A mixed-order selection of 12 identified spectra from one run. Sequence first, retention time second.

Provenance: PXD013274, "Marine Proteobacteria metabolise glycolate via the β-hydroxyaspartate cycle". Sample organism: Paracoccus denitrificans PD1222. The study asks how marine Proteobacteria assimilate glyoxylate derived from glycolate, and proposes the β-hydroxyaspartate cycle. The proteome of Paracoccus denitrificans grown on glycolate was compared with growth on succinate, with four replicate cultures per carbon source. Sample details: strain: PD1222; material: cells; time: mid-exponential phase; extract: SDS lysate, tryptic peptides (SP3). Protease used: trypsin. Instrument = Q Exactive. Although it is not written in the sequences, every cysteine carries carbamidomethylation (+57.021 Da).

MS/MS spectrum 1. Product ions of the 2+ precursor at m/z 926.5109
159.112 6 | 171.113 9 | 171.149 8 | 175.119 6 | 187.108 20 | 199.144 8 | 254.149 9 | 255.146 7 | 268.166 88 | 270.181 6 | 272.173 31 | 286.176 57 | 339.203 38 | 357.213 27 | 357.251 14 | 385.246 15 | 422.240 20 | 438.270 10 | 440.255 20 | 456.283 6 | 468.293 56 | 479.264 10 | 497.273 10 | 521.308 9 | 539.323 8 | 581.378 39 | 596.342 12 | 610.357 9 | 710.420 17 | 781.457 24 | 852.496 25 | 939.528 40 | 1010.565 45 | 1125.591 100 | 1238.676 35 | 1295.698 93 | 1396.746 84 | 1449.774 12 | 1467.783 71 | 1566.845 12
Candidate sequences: {"VSVVATGIDASAAELPVPR": "almost certain, 99%"}
Marked peaks:
159.112 6 [a2] | 171.113 9 [internal VA] | 171.149 8 [internal VV-CO] | 175.119 6 [y1] | 187.108 20 [b2] | 199.144 8 [internal VV] | 254.149 9 [n/a] | 255.146 7 [y2-NH3] | 268.166 88 [b3-H2O] | 270.181 6 [internal VVA] | 272.173 31 [y2] | 286.176 57 [b3] | 339.203 38 [n/a] | 357.213 27 [internal SVVA] | 357.251 14 [a4] | 385.246 15 [b4] | 422.240 20 [n/a] | 438.270 10 [b5-H2O] | 440.255 20 [n/a] | 456.283 6 [b5] | 468.293 56 [y4] | 479.264 10 [n/a] | 497.273 10 [y10-NH3 2+] | 521.308 9 [n/a] | 539.323 8 [b6-H2O] | 581.378 39 [y5] | 596.342 12 [b7-H2O] | 610.357 9 [n/a] | 710.420 17 [y6] | 781.457 24 [y7] | 852.496 25 [y8] | 939.528 40 [y9] | 1010.565 45 [y10] | 1125.591 100 [y11] | 1238.676 35 [y12] | 1295.698 93 [y13] | 1396.746 84 [y14] | 1449.774 12 [y15-H2O] | 1467.783 71 [y15] | 1566.845 12 [y16]
tR = 88.4 min

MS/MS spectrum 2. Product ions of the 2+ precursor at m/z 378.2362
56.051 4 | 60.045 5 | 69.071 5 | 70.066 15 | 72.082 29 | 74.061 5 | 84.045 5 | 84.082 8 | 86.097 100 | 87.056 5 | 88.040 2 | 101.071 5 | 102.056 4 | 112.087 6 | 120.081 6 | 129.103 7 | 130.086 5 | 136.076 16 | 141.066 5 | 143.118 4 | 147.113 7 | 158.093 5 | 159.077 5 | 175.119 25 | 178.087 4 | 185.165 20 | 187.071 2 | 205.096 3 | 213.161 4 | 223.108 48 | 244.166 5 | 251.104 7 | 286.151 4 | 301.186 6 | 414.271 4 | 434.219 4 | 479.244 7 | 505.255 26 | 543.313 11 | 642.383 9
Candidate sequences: {"IVEIGPK": "almost certain, 99%"}
Marked peaks:
56.051 4 [n/a] | 60.045 5 [n/a] | 69.071 5 [n/a] | 70.066 15 [immonium P] | 72.082 29 [immonium V] | 74.061 5 [n/a] | 84.045 5 [immonium E-H2O] | 84.082 8 [immonium K-NH3] | 86.097 100 [immonium L/I] | 87.056 5 [n/a] | 88.040 2 [n/a] | 101.071 5 [n/a] | 102.056 4 [immonium E] | 112.087 6 [n/a] | 120.081 6 [n/a] | 129.103 7 [y1-H2O] | 130.086 5 [y1-NH3] | 136.076 16 [n/a] | 141.066 5 [n/a] | 143.118 4 [n/a] | 147.113 7 [y1] | 158.093 5 [n/a] | 159.077 5 [n/a] | 175.119 25 [n/a] | 178.087 4 [n/a] | 185.165 20 [a2] | 187.071 2 [n/a] | 205.096 3 [n/a] | 213.161 4 [b2] | 223.108 48 [n/a] | 244.166 5 [y2] | 251.104 7 [n/a] | 286.151 4 [n/a] | 301.186 6 [y3] | 414.271 4 [y4] | 434.219 4 [n/a] | 479.244 7 [n/a] | 505.255 26 [n/a] | 543.313 11 [y5] | 642.383 9 [y6]
tR = 28.2 min

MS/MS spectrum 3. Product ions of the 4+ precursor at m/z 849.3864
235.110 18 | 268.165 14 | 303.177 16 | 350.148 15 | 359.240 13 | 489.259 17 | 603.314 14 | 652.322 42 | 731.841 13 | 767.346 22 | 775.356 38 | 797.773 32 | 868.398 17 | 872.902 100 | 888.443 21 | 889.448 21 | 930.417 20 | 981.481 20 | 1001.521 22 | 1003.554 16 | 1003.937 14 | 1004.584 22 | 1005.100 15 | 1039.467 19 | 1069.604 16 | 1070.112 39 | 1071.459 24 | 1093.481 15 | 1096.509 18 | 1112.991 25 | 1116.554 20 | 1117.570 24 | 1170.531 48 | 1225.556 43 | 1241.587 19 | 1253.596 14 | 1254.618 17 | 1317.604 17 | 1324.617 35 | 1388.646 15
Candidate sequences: {"FSGPWPHDFVFAFDPEGHVEDLTDYWQR": "almost certain, 99%"}
Marked peaks:
235.110 18 [b2] | 268.165 14 [n/a] | 303.177 16 [y2] | 350.148 15 [internal YW] | 359.240 13 [n/a] | 489.259 17 [y3] | 603.314 14 [n/a] | 652.322 42 [y4] | 731.841 13 [n/a] | 767.346 22 [y5] | 775.356 38 [y19 3+] | 797.773 32 [n/a] | 868.398 17 [y6] | 872.902 100 [y14 2+] | 888.443 21 [n/a] | 889.448 21 [n/a] | 930.417 20 [y15 2+] | 981.481 20 [y7] | 1001.521 22 [n/a] | 1003.554 16 [n/a] | 1003.937 14 [y16 2+] | 1004.584 22 [n/a] | 1005.100 15 [n/a] | 1039.467 19 [y17 2+] | 1069.604 16 [n/a] | 1070.112 39 [n/a] | 1071.459 24 [b9] | 1093.481 15 [n/a] | 1096.509 18 [y8] | 1112.991 25 [y18 2+] | 1116.554 20 [n/a] | 1117.570 24 [n/a] | 1170.531 48 [b10] | 1225.556 43 [y9] | 1241.587 19 [n/a] | 1253.596 14 [n/a] | 1254.618 17 [n/a] | 1317.604 17 [b11] | 1324.617 35 [y10] | 1388.646 15 [b12]
Probable co-eluting peptide: TRLPINITIRPLACTATIMHDLIGDEDLAR, charge 4, m/z 848.21; its peaks: 359.24 -> y3, 603.31 -> y5, 888.44 -> y8, 1001.52 -> y9, 1116.55 -> y10
tR = 126.2 min

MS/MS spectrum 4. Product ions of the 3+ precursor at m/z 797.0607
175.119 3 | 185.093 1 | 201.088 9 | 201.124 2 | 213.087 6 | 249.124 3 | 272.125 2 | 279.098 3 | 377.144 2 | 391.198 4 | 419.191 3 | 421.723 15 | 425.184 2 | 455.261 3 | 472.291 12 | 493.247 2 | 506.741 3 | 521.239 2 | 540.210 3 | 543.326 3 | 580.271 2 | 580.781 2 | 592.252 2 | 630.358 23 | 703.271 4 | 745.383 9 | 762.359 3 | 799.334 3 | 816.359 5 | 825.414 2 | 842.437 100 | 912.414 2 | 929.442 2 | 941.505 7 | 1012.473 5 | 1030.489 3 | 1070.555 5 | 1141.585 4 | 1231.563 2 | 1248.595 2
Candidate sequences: {"YDFNYILTFAAEVPDSAPISR": "almost certain, 99%"}
Marked peaks:
175.119 3 [y1] | 185.093 1 [internal PD-CO] | 201.088 9 [internal AE] | 201.124 2 [internal IS] | 213.087 6 [internal PD] | 249.124 3 [internal TF] | 272.125 2 [internal AAE] | 279.098 3 [b2] | 377.144 2 [internal DFN] | 391.198 4 [internal NYI] | 419.191 3 [internal FAAE] | 421.723 15 [y8 2+] | 425.184 2 [internal FNY] | 455.261 3 [y4-NH3] | 472.291 12 [y4] | 493.247 2 [n/a] | 506.741 3 [n/a] | 521.239 2 [n/a] | 540.210 3 [b4] | 543.326 3 [y5] | 580.271 2 [n/a] | 580.781 2 [n/a] | 592.252 2 [n/a] | 630.358 23 [y6] | 703.271 4 [b5] | 745.383 9 [y7] | 762.359 3 [n/a] | 799.334 3 [b6-NH3] | 816.359 5 [b6] | 825.414 2 [y8-NH3] | 842.437 100 [y8] | 912.414 2 [b7-NH3] | 929.442 2 [b7] | 941.505 7 [y9] | 1012.473 5 [b8-H2O] | 1030.489 3 [b8] | 1070.555 5 [y10] | 1141.585 4 [y11] | 1231.563 2 [b10-NH3] | 1248.595 2 [b10]
tR = 133.8 min

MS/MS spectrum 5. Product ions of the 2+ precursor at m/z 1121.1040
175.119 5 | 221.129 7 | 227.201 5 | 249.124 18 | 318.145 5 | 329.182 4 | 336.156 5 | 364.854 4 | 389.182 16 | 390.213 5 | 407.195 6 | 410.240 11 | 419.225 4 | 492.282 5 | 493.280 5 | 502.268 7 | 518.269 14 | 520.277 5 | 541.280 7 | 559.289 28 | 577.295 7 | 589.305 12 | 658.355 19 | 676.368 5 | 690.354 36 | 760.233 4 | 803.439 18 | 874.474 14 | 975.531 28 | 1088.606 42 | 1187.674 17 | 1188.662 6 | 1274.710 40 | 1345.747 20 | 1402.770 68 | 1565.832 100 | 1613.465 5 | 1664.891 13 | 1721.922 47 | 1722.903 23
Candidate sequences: {"TFSALGVYGASVITAITAQNTR": "highly likely, 90%"}
Marked peaks:
175.119 5 [y1] | 221.129 7 [a2] | 227.201 5 [n/a] | 249.124 18 [b2] | 318.145 5 [b3-H2O] | 329.182 4 [internal SALG] | 336.156 5 [b3] | 364.854 4 [n/a] | 389.182 16 [b4-H2O] | 390.213 5 [y3] | 407.195 6 [b4] | 410.240 11 [n/a] | 419.225 4 [n/a] | 492.282 5 [a5] | 493.280 5 [n/a] | 502.268 7 [b5-H2O] | 518.269 14 [y4] | 520.277 5 [b5] | 541.280 7 [n/a] | 559.289 28 [b6-H2O] | 577.295 7 [b6] | 589.305 12 [y5] | 658.355 19 [b7-H2O] | 676.368 5 [b7] | 690.354 36 [y6] | 760.233 4 [n/a] | 803.439 18 [y7] | 874.474 14 [y8] | 975.531 28 [y9] | 1088.606 42 [y10] | 1187.674 17 [y11] | 1188.662 6 [n/a] | 1274.710 40 [y12] | 1345.747 20 [y13] | 1402.770 68 [y14] | 1565.832 100 [y15] | 1613.465 5 [n/a] | 1664.891 13 [y16] | 1721.922 47 [y17] | 1722.903 23 [n/a]
tR = 125.4 min

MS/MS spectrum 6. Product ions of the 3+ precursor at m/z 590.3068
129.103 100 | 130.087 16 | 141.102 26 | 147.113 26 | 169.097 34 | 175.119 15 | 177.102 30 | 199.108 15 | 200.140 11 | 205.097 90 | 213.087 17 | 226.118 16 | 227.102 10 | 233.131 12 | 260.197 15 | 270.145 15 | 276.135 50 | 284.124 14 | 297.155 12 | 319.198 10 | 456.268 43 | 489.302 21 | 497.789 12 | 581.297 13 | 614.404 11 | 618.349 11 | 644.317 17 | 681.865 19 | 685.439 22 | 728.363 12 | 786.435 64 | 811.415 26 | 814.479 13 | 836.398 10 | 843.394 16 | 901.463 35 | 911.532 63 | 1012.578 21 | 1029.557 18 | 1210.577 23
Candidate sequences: {"FGAMFSVKDPAEAGTLK": "highly likely, 90%"}
Marked peaks:
129.103 100 [y1-H2O] | 130.087 16 [y1-NH3] | 141.102 26 [n/a] | 147.113 26 [y1] | 169.097 34 [n/a] | 175.119 15 [n/a] | 177.102 30 [a2] | 199.108 15 [n/a] | 200.140 11 [n/a] | 205.097 90 [b2] | 213.087 17 [internal DP] | 226.118 16 [n/a] | 227.102 10 [n/a] | 233.131 12 [n/a] | 260.197 15 [y2] | 270.145 15 [n/a] | 276.135 50 [b3] | 284.124 14 [internal DPA] | 297.155 12 [n/a] | 319.198 10 [n/a] | 456.268 43 [n/a] | 489.302 21 [y5] | 497.789 12 [n/a] | 581.297 13 [n/a] | 614.404 11 [n/a] | 618.349 11 [y6] | 644.317 17 [n/a] | 681.865 19 [y13 2+] | 685.439 22 [n/a] | 728.363 12 [n/a] | 786.435 64 [y8] | 811.415 26 [y16 2+] | 814.479 13 [n/a] | 836.398 10 [n/a] | 843.394 16 [n/a] | 901.463 35 [y9] | 911.532 63 [n/a] | 1012.578 21 [n/a] | 1029.557 18 [y10] | 1210.577 23 [n/a]
Probable co-eluting peptide: APTPEAALAAIR, charge 2, m/z 590.84; its peaks: 169.10 -> b2, 175.12 -> y1, 270.15 -> b3, 685.44 -> y7, 814.48 -> y8, 911.53 -> y9, 1012.58 -> y10
tR = 68.6 min

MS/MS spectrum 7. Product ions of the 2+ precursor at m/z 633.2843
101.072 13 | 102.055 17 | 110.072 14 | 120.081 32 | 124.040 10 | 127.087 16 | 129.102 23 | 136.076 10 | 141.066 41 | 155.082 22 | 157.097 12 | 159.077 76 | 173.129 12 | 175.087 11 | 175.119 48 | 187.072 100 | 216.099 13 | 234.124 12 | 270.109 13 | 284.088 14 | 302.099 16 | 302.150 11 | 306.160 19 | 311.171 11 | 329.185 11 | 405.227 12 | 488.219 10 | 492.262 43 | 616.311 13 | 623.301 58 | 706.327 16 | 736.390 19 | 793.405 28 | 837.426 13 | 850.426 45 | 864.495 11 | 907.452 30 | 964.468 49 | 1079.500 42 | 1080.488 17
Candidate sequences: {"GEDGGGGLMSVMR": "almost certain, 99%"}
Marked peaks:
101.072 13 [n/a] | 102.055 17 [immonium E] | 110.072 14 [n/a] | 120.081 32 [n/a] | 124.040 10 [n/a] | 127.087 16 [n/a] | 129.102 23 [n/a] | 136.076 10 [n/a] | 141.066 41 [n/a] | 155.082 22 [n/a] | 157.097 12 [n/a] | 159.077 76 [a2] | 173.129 12 [n/a] | 175.087 11 [n/a] | 175.119 48 [y1] | 187.072 100 [b2] | 216.099 13 [n/a] | 234.124 12 [n/a] | 270.109 13 [n/a] | 284.088 14 [b3-H2O] | 302.099 16 [b3] | 302.150 11 [n/a] | 306.160 19 [y2] | 311.171 11 [n/a] | 329.185 11 [n/a] | 405.227 12 [y3] | 488.219 10 [n/a] | 492.262 43 [y4] | 616.311 13 [n/a] | 623.301 58 [y5] | 706.327 16 [n/a] | 736.390 19 [y6] | 793.405 28 [y7] | 837.426 13 [n/a] | 850.426 45 [y8] | 864.495 11 [n/a] | 907.452 30 [y9] | 964.468 49 [y10] | 1079.500 42 [y11] | 1080.488 17 [n/a]
tR = 58.2 min

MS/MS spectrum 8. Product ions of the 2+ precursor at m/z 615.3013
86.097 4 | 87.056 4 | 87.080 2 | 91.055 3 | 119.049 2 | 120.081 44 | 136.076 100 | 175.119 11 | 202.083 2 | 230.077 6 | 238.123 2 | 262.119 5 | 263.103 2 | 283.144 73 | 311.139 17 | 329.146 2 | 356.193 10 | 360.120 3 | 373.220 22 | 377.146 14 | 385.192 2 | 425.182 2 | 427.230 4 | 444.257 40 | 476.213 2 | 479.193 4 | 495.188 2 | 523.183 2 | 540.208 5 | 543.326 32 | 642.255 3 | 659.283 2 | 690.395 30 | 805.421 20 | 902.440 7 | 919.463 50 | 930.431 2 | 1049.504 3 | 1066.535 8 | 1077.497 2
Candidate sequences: {"YFNDFVAPTR": "almost certain, 99%"}
Marked peaks:
86.097 4 [n/a] | 87.056 4 [immonium N] | 87.080 2 [n/a] | 91.055 3 [n/a] | 119.049 2 [n/a] | 120.081 44 [immonium F] | 136.076 100 [immonium Y] | 175.119 11 [y1] | 202.083 2 [internal ND-CO] | 230.077 6 [internal ND] | 238.123 2 [n/a] | 262.119 5 [internal FN] | 263.103 2 [internal DF] | 283.144 73 [a2] | 311.139 17 [b2] | 329.146 2 [n/a] | 356.193 10 [y3-NH3] | 360.120 3 [n/a] | 373.220 22 [y3] | 377.146 14 [internal FND] | 385.192 2 [n/a] | 425.182 2 [b3] | 427.230 4 [y4-NH3] | 444.257 40 [y4] | 476.213 2 [internal NDFV] | 479.193 4 [n/a] | 495.188 2 [n/a] | 523.183 2 [b4-NH3] | 540.208 5 [b4] | 543.326 32 [y5] | 642.255 3 [n/a] | 659.283 2 [n/a] | 690.395 30 [y6] | 805.421 20 [y7] | 902.440 7 [y8-NH3] | 919.463 50 [y8] | 930.431 2 [n/a] | 1049.504 3 [y9-NH3] | 1066.535 8 [y9] | 1077.497 2 [n/a]
tR = 60.0 min

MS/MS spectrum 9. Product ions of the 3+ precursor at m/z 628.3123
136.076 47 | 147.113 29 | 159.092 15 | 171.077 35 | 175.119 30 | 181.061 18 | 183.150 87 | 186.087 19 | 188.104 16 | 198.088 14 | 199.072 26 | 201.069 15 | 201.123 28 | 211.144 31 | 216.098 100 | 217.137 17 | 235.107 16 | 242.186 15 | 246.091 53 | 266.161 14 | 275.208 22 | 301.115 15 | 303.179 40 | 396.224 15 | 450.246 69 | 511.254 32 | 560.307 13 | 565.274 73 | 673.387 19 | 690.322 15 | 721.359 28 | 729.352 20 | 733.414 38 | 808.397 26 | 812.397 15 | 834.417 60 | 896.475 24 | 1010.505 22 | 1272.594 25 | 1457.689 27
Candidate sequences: {"TNPLGQDFNYSEELKK": "almost certain, 99%"}
Marked peaks:
136.076 47 [immonium Y] | 147.113 29 [y1] | 159.092 15 [n/a] | 171.077 35 [n/a] | 175.119 30 [n/a] | 181.061 18 [n/a] | 183.150 87 [n/a] | 186.087 19 [n/a] | 188.104 16 [a2] | 198.088 14 [b2-H2O] | 199.072 26 [b2-NH3] | 201.069 15 [n/a] | 201.123 28 [n/a] | 211.144 31 [n/a] | 216.098 100 [b2] | 217.137 17 [n/a] | 235.107 16 [n/a] | 242.186 15 [n/a] | 246.091 53 [n/a] | 266.161 14 [n/a] | 275.208 22 [y2] | 301.115 15 [internal GQD] | 303.179 40 [n/a] | 396.224 15 [internal PLGQ] | 450.246 69 [n/a] | 511.254 32 [internal PLGQD] | 560.307 13 [n/a] | 565.274 73 [n/a] | 673.387 19 [n/a] | 690.322 15 [n/a] | 721.359 28 [n/a] | 729.352 20 [y12 2+] | 733.414 38 [y6] | 808.397 26 [n/a] | 812.397 15 [n/a] | 834.417 60 [y14 2+] | 896.475 24 [y7] | 1010.505 22 [y8] | 1272.594 25 [y10] | 1457.689 27 [y12]
tR = 59.2 min

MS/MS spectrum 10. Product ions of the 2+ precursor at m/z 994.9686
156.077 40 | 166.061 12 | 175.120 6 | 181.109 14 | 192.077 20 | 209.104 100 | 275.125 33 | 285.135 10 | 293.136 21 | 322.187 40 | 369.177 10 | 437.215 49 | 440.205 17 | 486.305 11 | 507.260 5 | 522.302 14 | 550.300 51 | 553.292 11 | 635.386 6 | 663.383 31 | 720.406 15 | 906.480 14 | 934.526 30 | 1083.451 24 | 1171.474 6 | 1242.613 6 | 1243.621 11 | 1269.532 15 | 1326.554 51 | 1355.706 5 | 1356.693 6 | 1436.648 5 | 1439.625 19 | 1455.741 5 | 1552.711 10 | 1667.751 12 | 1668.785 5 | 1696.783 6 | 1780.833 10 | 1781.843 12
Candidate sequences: {"AHLDLLGWGDENDIFHH": "almost certain, 99%"}
Marked peaks:
156.077 40 [y1] | 166.061 12 [n/a] | 175.120 6 [n/a] | 181.109 14 [a2] | 192.077 20 [n/a] | 209.104 100 [b2] | 275.125 33 [y2-H2O] | 285.135 10 [internal FH] | 293.136 21 [y2] | 322.187 40 [b3] | 369.177 10 [n/a] | 437.215 49 [b4] | 440.205 17 [y3] | 486.305 11 [n/a] | 507.260 5 [n/a] | 522.302 14 [a5] | 550.300 51 [b5] | 553.292 11 [y4] | 635.386 6 [a6] | 663.383 31 [b6] | 720.406 15 [b7] | 906.480 14 [b8] | 934.526 30 [n/a] | 1083.451 24 [y9] | 1171.474 6 [n/a] | 1242.613 6 [n/a] | 1243.621 11 [n/a] | 1269.532 15 [y10] | 1326.554 51 [y11] | 1355.706 5 [n/a] | 1356.693 6 [n/a] | 1436.648 5 [b13] | 1439.625 19 [y12] | 1455.741 5 [n/a] | 1552.711 10 [y13] | 1667.751 12 [y14] | 1668.785 5 [n/a] | 1696.783 6 [n/a] | 1780.833 10 [y15] | 1781.843 12 [y15 iso1]
tR = 94.0 min

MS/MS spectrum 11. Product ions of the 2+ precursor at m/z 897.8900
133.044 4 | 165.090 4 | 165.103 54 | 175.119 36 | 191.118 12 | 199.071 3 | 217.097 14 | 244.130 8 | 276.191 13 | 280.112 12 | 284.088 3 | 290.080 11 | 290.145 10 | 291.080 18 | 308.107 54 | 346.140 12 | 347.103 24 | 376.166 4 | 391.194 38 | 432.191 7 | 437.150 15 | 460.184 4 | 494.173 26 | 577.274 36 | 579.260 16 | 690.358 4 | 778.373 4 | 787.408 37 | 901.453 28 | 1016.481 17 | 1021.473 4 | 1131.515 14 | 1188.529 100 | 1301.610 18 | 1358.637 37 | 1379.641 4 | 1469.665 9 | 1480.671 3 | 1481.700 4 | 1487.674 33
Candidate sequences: {"FCEGIGDDNPLWTDR": "almost certain, 99%"}
Marked peaks:
133.044 4 [immonium C(cam)] | 165.090 4 [n/a] | 165.103 54 [n/a] | 175.119 36 [y1] | 191.118 12 [n/a] | 199.071 3 [n/a] | 217.097 14 [n/a] | 244.130 8 [n/a] | 276.191 13 [n/a] | 280.112 12 [a2] | 284.088 3 [n/a] | 290.080 11 [internal CE] | 290.145 10 [y2] | 291.080 18 [n/a] | 308.107 54 [b2] | 346.140 12 [n/a] | 347.103 24 [internal CEG] | 376.166 4 [n/a] | 391.194 38 [y3] | 432.191 7 [n/a] | 437.150 15 [b3] | 460.184 4 [internal CEGI] | 494.173 26 [b4] | 577.274 36 [y4] | 579.260 16 [n/a] | 690.358 4 [y5] | 778.373 4 [n/a] | 787.408 37 [y6] | 901.453 28 [y7] | 1016.481 17 [y8] | 1021.473 4 [n/a] | 1131.515 14 [y9] | 1188.529 100 [y10] | 1301.610 18 [y11] | 1358.637 37 [y12] | 1379.641 4 [n/a] | 1469.665 9 [y13-H2O] | 1480.671 3 [n/a] | 1481.700 4 [n/a] | 1487.674 33 [y13]
tR = 76.5 min

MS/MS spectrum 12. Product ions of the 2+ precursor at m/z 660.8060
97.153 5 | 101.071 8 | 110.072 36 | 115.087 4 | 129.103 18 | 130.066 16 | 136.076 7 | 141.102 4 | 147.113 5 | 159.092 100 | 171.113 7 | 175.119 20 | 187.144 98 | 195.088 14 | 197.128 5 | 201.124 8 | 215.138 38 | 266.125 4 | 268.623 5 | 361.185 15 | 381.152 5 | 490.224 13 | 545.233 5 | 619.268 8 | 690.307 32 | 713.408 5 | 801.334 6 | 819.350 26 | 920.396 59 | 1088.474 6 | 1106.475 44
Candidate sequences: {"TLWTEAEEGER": "almost certain, 99%"}
Marked peaks:
97.153 5 [n/a] | 101.071 8 [n/a] | 110.072 36 [n/a] | 115.087 4 [n/a] | 129.103 18 [n/a] | 130.066 16 [n/a] | 136.076 7 [n/a] | 141.102 4 [n/a] | 147.113 5 [n/a] | 159.092 100 [immonium W] | 171.113 7 [n/a] | 175.119 20 [y1] | 187.144 98 [a2] | 195.088 14 [n/a] | 197.128 5 [b2-H2O] | 201.124 8 [n/a] | 215.138 38 [b2] | 266.125 4 [n/a] | 268.623 5 [n/a] | 361.185 15 [y3] | 381.152 5 [n/a] | 490.224 13 [y4] | 545.233 5 [y9-NH3 2+] | 619.268 8 [y5] | 690.307 32 [y6] | 713.408 5 [n/a] | 801.334 6 [y7-H2O] | 819.350 26 [y7] | 920.396 59 [y8] | 1088.474 6 [y9-H2O] | 1106.475 44 [y9]
tR = 47.2 min